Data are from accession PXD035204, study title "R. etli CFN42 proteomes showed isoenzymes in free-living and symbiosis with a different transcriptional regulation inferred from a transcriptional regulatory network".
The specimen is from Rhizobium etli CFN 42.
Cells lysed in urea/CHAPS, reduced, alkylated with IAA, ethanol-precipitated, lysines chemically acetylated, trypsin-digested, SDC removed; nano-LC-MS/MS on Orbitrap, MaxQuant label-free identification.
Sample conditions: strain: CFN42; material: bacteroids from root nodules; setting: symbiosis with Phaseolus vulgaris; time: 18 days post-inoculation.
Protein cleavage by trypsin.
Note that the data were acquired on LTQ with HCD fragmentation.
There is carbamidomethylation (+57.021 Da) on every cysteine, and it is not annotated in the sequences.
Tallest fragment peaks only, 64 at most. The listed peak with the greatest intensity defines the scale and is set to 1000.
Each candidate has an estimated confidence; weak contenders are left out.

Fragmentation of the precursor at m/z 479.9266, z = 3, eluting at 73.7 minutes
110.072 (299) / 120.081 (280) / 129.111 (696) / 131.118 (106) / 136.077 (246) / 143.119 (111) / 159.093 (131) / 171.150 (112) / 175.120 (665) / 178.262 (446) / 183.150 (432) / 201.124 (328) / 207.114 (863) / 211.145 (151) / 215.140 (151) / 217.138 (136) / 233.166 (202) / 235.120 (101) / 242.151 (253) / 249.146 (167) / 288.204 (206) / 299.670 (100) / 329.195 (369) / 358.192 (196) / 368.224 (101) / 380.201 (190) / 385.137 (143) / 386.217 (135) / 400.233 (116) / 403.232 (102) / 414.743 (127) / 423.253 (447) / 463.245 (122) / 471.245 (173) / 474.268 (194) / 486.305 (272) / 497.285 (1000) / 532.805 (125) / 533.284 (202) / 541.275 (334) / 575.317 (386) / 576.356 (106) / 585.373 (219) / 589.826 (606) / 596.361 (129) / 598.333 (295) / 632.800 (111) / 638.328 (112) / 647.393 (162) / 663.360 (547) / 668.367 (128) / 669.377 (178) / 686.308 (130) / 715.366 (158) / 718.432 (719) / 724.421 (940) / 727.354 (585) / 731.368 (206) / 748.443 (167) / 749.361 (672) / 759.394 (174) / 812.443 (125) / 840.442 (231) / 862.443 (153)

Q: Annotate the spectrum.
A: 159.093 [imm W] | 175.120 [y1] | 249.146 [y5²⁺] | 299.670 [y6²⁺] | 329.195 [y3] | 400.233 [y4] | 471.245 [b8²⁺] | 497.285 [y5] | 541.275 [b5] | 598.333 [y6] | 727.354 [b6] | 812.443 [a7] | 840.442 [b7]

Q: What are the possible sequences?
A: SRAPEWITPAPGR
Chance of being right: 99%
Other possibilities: none found

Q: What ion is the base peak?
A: The peak at m/z 497.285 is y5: the last 5 residues (PAPGR), charge 1+.

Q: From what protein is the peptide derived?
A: Metal-dependent hydrolase protein (RHE_CH02619, Q2K6Z5), residues 36 to 48.

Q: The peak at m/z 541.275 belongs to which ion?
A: m/z 541.275 is labelled b5, which refers to the first 5 residues (SRAPE), charge 1+.

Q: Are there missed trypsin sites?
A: 1 missed, following R2.